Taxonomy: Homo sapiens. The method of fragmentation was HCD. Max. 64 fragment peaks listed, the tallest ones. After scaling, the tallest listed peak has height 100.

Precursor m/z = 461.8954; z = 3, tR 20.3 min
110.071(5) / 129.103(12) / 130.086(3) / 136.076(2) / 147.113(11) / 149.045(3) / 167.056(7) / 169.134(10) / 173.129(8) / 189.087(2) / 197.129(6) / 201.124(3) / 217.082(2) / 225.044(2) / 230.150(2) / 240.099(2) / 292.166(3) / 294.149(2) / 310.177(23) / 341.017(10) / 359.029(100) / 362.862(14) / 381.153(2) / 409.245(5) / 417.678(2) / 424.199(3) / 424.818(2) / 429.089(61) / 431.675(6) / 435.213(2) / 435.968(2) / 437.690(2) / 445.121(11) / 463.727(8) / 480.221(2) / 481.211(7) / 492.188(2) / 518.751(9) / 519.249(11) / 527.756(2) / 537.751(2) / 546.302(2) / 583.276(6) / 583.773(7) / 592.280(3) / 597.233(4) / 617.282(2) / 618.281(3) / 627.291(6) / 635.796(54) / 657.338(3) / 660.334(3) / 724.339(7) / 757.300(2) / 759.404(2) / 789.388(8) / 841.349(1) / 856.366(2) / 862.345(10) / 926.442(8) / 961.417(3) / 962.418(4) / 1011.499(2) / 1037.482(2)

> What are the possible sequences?
LSEQHDQHVYK - firm

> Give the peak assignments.
imm H at 110.071, y1-H2O at 129.103, y1-NH3 at 130.086, imm Y at 136.076, y1 at 147.113, a2 at 173.129, b2 at 201.124, y2-H2O at 292.166, y2 at 310.177, internal-QHD at 381.153, y3 at 409.245, y10^3 at 424.199, y7^2 at 463.727, internal-DQHV at 480.221, y8-H2O^2 at 518.751, y8-NH3^2 at 519.249, y8^2 at 527.756, b9^2 at 537.751, y4 at 546.302, y9-H2O^2 at 583.276, y9-H2O^2+i at 583.773, y9^2 at 592.280, y10^2 at 635.796, y5-NH3 at 657.338, y6 at 789.388, y7 at 926.442, y8-NH3 at 1037.482